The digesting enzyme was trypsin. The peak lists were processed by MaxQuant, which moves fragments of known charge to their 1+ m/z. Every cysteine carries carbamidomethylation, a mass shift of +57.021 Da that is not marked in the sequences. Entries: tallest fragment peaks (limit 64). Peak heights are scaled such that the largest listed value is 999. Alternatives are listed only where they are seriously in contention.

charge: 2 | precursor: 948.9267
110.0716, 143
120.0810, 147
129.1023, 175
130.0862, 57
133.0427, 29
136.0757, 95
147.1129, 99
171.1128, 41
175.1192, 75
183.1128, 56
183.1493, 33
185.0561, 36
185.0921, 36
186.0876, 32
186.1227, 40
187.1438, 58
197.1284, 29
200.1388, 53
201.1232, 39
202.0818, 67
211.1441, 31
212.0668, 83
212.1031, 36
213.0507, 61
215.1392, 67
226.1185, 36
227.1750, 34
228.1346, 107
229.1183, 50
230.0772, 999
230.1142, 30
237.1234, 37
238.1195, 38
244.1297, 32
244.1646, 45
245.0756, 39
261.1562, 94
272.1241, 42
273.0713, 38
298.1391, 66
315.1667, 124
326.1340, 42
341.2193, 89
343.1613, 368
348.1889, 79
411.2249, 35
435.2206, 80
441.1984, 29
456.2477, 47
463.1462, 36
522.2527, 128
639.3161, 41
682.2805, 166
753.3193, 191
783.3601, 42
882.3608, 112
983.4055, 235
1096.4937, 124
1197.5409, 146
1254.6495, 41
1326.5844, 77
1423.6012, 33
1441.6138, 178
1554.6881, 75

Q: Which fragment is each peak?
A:
147.1129 → y(1) +K
261.1562 → y(2) +N
348.1889 → y(3) +S
435.2206 → y(4) +S
522.2527 → y(5) +S
682.2805 → y(6) +C
753.3193 → y(7) +A
882.3608 → y(8) +E
983.4055 → y(9) +T
1096.4937 → y(10) +L
1197.5409 → y(11) +T
1326.5844 → y(12) +E
1441.6138 → y(13) +D
1554.6881 → y(14) +L
230.0772 → b(2) +DN
343.1613 → b(3) +I
456.2477 → b(4) +L
129.1023 → y(1)-H2O
130.0862 → y(1)-NH3
244.1297 → y(2)-NH3
1423.6012 → y(13)-H2O
212.0668 → b(2)-H2O
213.0507 → b(2)-NH3
326.1340 → b(3)-NH3
783.3601 → b(7)-H2O
202.0818 → a(2)
315.1667 → a(3)
187.1438 → int. TL-CO
197.1284 → int. TL-H2O
200.1388 → int. NI-CO
201.1232 → int. LD-CO
215.1392 → int. TL
227.1750 → int. IL
228.1346 → int. NI
229.1183 → int. LD
245.0756 → int. DE
341.2193 → int. NIL
133.0427 → Imm-C(cam)

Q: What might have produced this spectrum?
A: DNILDETLTEACSSSNK
Confidence: confident

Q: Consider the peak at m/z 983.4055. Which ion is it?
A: The m/z 983.4055 peak is y(9), meaning the last 9 residues (TEACSSSNK), charge 1+.